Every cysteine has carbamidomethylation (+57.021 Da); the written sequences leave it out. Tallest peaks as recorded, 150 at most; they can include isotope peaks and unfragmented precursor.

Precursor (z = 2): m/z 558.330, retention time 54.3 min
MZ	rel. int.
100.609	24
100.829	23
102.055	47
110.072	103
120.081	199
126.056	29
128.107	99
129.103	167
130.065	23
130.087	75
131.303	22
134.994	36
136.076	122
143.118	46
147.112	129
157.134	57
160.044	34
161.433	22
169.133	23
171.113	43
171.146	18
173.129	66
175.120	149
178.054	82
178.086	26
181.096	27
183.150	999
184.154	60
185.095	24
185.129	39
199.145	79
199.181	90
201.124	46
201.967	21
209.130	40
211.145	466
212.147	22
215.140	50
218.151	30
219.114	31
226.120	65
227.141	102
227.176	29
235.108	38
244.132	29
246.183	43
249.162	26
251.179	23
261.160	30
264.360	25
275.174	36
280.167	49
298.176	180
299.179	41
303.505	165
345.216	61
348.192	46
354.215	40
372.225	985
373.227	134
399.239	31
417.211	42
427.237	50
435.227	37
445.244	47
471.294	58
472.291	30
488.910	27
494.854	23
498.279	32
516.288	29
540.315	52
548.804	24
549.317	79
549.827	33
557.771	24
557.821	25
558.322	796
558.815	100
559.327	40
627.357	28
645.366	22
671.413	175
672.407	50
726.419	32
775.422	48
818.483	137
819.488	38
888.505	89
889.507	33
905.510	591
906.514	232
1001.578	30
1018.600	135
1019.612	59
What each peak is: 147.112 y1; 218.151 y2; 275.174 y3; 372.225 y4; 471.294 y5; 671.413 y7; 818.483 y8; 905.510 y9; 1018.600 y10; 211.145 b2; 298.176 b3; 445.244 b4; 645.366 b6; 129.103 y1-H2O; 130.087 y1-NH3; 201.124 y2-NH3; 354.215 y4-H2O; 1001.578 y10-NH3; 280.167 b3-H2O; 427.237 b4-H2O; 540.315 b5-H2O; 627.357 b6-H2O; 726.419 b7-H2O; 183.150 a2; 549.317 p-H2O²⁺; 226.120 PGA internal; 235.108 SF internal; 261.160 FL internal; 348.192 LSF internal; 435.227 SFLS internal; 120.081 immonium F; 184.154 a2 isotope; 212.147 b2 isotope; 299.179 b3 isotope; 373.227 y4 isotope; 819.488 y8 isotope; 906.514 y9 isotope; 1019.612 y10 isotope
Candidates, best first: {"PLSFLSVPGAK": 0.99}
PTMs: none | Molecular formula: C53H86N12O14 | Explained intensity: 62% | Bond coverage: 9 of 10 | Neutral mass: 1114.645 Da | Order not fixed by the main ion series: L5-S6

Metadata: Sample species: Cohnella sp. The sample: strain: 56 VKM B-36720; genome: JAZDQE000000000; material: culture supernatant (secretome); extract: in-gel tryptic digest. Digest: trypsin. For these measurements the instrument was Q Exactive HF and fragmentation was done by HCD.